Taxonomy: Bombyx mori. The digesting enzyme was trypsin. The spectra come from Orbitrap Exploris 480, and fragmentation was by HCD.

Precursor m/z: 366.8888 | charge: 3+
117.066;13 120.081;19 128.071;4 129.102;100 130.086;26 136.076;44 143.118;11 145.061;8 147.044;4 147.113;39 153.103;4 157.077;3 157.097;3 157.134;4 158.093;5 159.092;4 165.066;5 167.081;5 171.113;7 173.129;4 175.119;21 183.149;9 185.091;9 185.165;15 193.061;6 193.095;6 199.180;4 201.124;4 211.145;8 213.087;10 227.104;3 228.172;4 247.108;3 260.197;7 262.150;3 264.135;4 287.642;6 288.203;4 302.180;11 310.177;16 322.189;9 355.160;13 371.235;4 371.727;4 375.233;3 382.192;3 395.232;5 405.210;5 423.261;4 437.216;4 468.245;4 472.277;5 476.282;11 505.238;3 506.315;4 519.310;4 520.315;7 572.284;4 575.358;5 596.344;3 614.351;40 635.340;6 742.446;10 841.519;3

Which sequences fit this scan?
SGLVKPEQLK (confidence 99%)

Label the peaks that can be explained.
y1-H2O = 129.102, y5 = 614.351, y1 = 147.113, y1-NH3 = 130.086, int. PEQ = 355.160, a2 = 117.066, y6 = 742.446, b2 = 145.061, y2 = 260.197, int. PEQL = 468.245, y6(2+) = 371.727, y9(2+) = 506.315, y7 = 841.519, y5-H2O = 596.344

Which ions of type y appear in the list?
y1, y2, y5, y6, y7 and y9.

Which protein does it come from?
Eukaryotic translation initiation factor eIF1 (sui1, Q6TAC3), residues 97 to 106.

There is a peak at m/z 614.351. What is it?
The identity of the m/z 614.351 peak is y5: the last 5 residues (PEQLK), charge 1+.

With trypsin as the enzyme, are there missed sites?
Zero missed sites.